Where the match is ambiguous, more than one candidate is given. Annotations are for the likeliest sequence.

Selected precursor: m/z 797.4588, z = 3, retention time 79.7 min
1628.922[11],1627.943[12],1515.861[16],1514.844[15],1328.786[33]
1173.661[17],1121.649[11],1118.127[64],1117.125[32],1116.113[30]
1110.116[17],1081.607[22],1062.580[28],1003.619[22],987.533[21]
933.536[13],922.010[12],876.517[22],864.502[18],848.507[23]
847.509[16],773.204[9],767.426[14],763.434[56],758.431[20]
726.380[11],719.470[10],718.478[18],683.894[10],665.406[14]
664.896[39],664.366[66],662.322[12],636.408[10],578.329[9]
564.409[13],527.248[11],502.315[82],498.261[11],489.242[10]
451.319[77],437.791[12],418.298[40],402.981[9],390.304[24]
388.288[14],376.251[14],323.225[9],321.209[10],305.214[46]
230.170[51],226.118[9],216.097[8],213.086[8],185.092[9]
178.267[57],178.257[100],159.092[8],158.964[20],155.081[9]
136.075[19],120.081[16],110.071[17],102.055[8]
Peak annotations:
| m/z | ion |
|---|---|
| 451.319 | y1 +K(tmtpro) |
| 564.409 | y2 +I |
| 718.478 | y4 +GP |
| 437.791 | y5^2+ +R |
| 1003.619 | y6 +E |
| 502.315 | y6^2+ |
| 1328.786 | y9 +PID |
| 664.896 | y9^2+ |
| 1514.844 | y11 +GE |
| 1627.943 | y12 +I |
| 418.298 | b1 +(tmtpro)-I |
| 664.366 | b3 +MN(deam) |
| 763.434 | b4 +V |
| 876.517 | b5 +I |
| 933.536 | b6 +G |
| 1062.580 | b7 +E |
| 390.304 | a1 |
| 102.055 | imm(E) |
| 305.214 | intact tag |
Rank 1: (tmtpro)-IMN(deam)VIGEPIDERGPIK(tmtpro) (98%)
PTMs: a TMTpro tag on the N-terminus, deamidation on N3 and a TMTpro tag on K16 | Elemental formula: C94[13C]14H182N22[15N]4O31S | Theoretical neutral mass: 2389.3536 Da | Backbone bonds with an ion: 11 of 15 | Organism: Mus musculus | Residues whose order the peaks leave open: M2-N3, P8-D10, G13-P14

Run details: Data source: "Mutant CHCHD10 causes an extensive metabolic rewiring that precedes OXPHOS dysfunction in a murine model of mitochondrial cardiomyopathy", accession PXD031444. Sample origin: Mus musculus. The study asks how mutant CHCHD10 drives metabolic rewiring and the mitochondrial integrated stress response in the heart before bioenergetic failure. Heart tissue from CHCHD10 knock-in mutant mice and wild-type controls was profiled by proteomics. Sample conditions: material: heart. Proteolysis: trypsin. Fragmentation was carried out by HCD, with Orbitrap Fusion Lumos as the instrument.